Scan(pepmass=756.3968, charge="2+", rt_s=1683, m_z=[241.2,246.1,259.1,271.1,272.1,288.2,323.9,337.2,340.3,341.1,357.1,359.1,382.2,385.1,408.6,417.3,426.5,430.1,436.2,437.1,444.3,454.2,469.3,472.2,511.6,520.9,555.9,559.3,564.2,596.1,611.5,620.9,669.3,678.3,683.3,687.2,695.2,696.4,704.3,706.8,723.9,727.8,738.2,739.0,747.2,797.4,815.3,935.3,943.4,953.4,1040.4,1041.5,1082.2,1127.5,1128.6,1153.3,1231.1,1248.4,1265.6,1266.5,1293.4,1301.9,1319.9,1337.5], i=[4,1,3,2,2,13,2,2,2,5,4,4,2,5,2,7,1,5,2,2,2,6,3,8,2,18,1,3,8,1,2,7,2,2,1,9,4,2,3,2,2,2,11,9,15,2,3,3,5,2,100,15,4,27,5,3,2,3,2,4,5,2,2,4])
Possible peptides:
  VGDLSPQQQEALAR	secure
Mods: none | Monoisotopic mass: 1510.7740 Da | Cleavages seen: 12 of 13 | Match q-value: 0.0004 | Source protein: SEC14-like protein 4 (SEC14L4, Q9UDX3) | Location: 5-18 | Species: Homo sapiens | Precursor neutral mass: 1510.779 Da
Annotation:
  246.1 y2
  341.1 y3-H2O
  357.1 a4
  359.1 y3
  385.1 b4
  430.1 y4
  454.2 b5-H2O
  472.2 b5
  520.9 y9++
  559.3 y5
  564.2 y10++
  620.9 y11++
  678.3 y12++
  687.2 y6
  747.2 precursor-H2O++
  815.3 y7
  935.3 b9-H2O
  943.4 y8
  953.4 b9
  1040.4 y9
  1041.5 y9 isotope
  1127.5 y10
  1128.6 y10 isotope
  1153.3 b11
  1266.5 b12
  1337.5 b13

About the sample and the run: Sample organism: Homo sapiens. The digestion used trypsin. Instrument of acquisition: LTQ Orbitrap Velos. Expect fragment mass errors of up to 0.5 m/z.